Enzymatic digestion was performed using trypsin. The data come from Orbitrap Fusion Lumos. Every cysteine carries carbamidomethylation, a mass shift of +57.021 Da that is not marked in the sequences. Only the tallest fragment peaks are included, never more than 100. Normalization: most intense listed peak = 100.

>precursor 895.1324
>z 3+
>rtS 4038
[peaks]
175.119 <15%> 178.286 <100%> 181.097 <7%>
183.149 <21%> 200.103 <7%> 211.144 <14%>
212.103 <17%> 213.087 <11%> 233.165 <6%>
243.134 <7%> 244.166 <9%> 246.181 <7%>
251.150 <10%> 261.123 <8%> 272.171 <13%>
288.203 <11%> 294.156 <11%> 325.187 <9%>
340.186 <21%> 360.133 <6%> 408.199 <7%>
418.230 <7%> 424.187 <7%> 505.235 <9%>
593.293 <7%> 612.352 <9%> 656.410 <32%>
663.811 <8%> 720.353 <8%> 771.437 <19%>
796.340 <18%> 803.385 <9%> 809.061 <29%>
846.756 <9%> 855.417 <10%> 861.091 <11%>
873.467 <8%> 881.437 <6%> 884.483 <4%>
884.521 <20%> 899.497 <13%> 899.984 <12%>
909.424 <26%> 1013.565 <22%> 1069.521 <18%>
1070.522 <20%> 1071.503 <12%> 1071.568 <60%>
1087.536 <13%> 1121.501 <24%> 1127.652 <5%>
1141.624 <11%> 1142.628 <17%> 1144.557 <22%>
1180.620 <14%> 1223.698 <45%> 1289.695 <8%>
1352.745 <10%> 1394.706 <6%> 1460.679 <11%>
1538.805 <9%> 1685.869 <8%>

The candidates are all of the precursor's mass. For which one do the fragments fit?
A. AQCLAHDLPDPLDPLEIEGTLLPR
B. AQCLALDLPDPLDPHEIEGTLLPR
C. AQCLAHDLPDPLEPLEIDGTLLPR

C: AQCLAHDLPDPLEPLEIDGTLLPR. Matching b and y ions: 9 for A, 6 for B and 15 for C.

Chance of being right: 99%
Identified fragments: 175.119 -> y1 | 200.103 -> b2 | 272.171 -> y2 | 340.186 -> int. PLE | 360.133 -> b3 | 612.352 -> y11^2 | 656.410 -> y6 | 771.437 -> y7 | 796.340 -> b7 | 884.521 -> y8 | 909.424 -> b8 | 1013.565 -> y9 | 1121.501 -> b10 | 1223.698 -> y11 | 1352.745 -> y12 | 1460.679 -> b13